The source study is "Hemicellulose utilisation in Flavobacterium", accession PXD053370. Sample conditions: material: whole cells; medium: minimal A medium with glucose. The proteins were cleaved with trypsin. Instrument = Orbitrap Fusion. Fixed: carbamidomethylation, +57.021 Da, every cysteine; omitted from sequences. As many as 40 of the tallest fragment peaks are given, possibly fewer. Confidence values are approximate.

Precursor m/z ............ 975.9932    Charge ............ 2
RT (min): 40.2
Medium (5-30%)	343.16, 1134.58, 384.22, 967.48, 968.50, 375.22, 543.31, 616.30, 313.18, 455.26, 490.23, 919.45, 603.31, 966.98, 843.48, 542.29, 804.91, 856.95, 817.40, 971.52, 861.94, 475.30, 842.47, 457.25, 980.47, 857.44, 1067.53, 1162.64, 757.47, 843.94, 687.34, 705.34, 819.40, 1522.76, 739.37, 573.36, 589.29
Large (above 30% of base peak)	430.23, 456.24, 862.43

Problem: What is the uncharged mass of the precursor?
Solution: 1949.972 Da [(m/z − 1.00728) × 2].

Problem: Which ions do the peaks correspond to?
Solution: {"430.23": "y4", "543.31": "y5 +L", "971.52": "y9", "1134.58": "y10 +Y", "804.91": "y14(2+)", "861.94": "y15(2+) +N", "343.16": "b3 +DIN", "456.24": "b4 +L", "603.31": "b5 +F", "817.40": "b7 +DV", "980.47": "b8 +Y", "739.37": "y13-18(2+)", "966.98": "parent-18(2+)", "967.48": "parent-17(2+)", "490.23": "int NLFD"}

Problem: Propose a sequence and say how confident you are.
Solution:
* DINLFDVYQGDKLPEGK [very high]

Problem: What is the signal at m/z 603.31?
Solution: The peak at m/z 603.31 comes from b5, that is, the first 5 residues (DINLF), charge 1+.

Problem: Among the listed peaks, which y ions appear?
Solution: y4, y5, y9, y10, y14 and y15.

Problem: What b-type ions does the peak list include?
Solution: b3, b4, b5, b7 and b8.

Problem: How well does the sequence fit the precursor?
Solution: The computed m/z is 975.9940; the error is therefore -0.8 ppm.